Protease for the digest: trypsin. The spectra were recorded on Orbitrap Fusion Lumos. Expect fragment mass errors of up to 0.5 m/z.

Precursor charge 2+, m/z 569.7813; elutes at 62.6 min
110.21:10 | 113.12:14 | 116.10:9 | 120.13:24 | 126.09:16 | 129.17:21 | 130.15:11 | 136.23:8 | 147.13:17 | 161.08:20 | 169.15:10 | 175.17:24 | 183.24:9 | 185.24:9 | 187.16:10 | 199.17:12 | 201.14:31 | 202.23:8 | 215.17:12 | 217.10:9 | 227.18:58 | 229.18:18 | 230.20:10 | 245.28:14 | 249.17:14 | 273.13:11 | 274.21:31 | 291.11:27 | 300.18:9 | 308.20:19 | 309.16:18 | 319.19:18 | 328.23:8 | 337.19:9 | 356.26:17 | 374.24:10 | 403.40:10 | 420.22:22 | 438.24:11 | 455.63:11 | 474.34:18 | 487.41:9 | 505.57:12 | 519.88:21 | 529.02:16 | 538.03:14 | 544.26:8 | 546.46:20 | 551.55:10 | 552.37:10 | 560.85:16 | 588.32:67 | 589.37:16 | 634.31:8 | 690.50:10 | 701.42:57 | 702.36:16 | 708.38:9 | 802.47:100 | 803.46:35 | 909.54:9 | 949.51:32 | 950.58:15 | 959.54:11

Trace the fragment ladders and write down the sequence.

Since the precursor at m/z 569.7813 has charge 2+, its neutral mass is 1137.548 Da.

y series, read from the C-terminus, beginning at water plus a proton (19.018):
y1 175.17: +156.15 = R
y2 274.21: +99.04 = V
y3 403.40: +129.19 = E
y4 474.34: +70.94 = A
y5 588.32: +113.98 = N
y6 701.42: +113.10 = L/I
y7 802.47: +101.05 = T
y8 949.51: +147.04 = F
Step from the final y ion to the whole peptide (MH+): 189.05 = unidentified residues

b ions, from the N-terminus, starting at a proton (1.007):
b ion 337.19: +336.18 = unidentified residues
b ion 438.24: +101.05 = T

These singly charged ions give only part of the sequence: [189.05 Da]FTLNAEVR. Leu and Ile weigh the same, so both are written L.

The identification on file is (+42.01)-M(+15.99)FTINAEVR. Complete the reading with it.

(+42.01)-M(+15.99) accounts for the 189.05 gap (calc. 189.046).
Peptide mass: 1137.549 Da (calculated).

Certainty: almost certain
Assignments: [(175.17, "y1+"), (274.21, "y2+"), (403.40, "y3+"), (474.34, "y4+"), (588.32, "y5+"), (701.42, "y6+"), (802.47, "y7+"), (949.51, "y8+"), (337.19, "b2+"), (438.24, "b3+"), (319.19, "b2-H2O+"), (420.22, "b3-H2O+"), (560.85, "prec-H2O++"), (120.13, "F immonium"), (589.37, "y5+ iso1"), (702.36, "y6+ iso1"), (803.46, "y7+ iso1"), (950.58, "y8+ iso1")]